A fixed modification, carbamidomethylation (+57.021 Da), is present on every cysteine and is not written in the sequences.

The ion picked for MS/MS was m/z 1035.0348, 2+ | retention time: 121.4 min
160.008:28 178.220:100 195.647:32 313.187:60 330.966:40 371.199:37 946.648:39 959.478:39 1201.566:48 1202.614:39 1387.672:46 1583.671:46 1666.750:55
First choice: QAIIQQWLEGTLSESTHK (0.60); else something else (0.40)
Assigned peaks:
mz,ion
313.187,b3+
959.478,y9+
1387.672,y12+

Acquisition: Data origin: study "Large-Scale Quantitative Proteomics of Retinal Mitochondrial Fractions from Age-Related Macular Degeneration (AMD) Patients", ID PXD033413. Biological source: Homo sapiens. Digestion: trypsin. The mass spectrometer used for acquisition was Orbitrap Fusion Lumos.